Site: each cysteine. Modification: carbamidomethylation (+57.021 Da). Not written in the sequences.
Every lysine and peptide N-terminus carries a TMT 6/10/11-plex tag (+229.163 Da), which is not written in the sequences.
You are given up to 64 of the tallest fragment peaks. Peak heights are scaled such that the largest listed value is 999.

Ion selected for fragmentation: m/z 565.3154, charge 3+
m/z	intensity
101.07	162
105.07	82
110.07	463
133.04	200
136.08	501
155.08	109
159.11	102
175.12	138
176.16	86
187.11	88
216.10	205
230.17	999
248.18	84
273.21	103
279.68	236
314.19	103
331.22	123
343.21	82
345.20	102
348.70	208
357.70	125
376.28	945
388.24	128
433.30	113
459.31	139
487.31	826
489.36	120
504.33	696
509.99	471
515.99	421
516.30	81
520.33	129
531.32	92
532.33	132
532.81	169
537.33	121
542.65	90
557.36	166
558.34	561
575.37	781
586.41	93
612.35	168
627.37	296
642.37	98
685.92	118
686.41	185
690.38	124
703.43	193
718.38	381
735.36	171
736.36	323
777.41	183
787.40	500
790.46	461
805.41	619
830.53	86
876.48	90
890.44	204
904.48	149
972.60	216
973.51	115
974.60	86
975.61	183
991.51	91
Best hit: TGVACSVSQAQK
P(correct): 99%
Mods: only the fixed ones
Formula: C65[13C]8H126N18[15N]2O23S
Error: +0.5 ppm
Intensity explained: 59%
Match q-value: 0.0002
Observed mass: 1692.924 Da
Marked peaks: {"101.07": "imm(Q)", "133.04": "imm(C(cam))", "159.11": "int SV-CO", "187.11": "int SV", "216.10": "int SQ", "230.17": "tag ion", "279.68": "y3-NH3++", "331.22": "b1", "376.28": "y1", "388.24": "b2", "459.31": "a3", "487.31": "b3", "504.33": "y2", "558.34": "b4", "575.37": "y3", "686.41": "y4-NH3", "690.38": "a5", "703.43": "y4", "718.38": "b5", "777.41": "a6", "787.40": "b6-H2O", "790.46": "y5", "805.41": "b6", "876.48": "a7", "904.48": "b7", "991.51": "b8"}

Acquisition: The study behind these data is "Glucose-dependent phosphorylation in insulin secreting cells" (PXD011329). The sample was taken from Rattus norvegicus. Recorded for this sample: strain: INS-1E; material: cell lysate; medium: Krebs-Ringer bicarbonate HEPES buffer; extract: TiO2 phosphopeptide-enriched; multiplexed conditions: high glucose 16.7 mM and low glucose 2.5 mM at 5, 30 and 60 min. Digested with trypsin. For these measurements the instrument was LTQ Orbitrap Elite.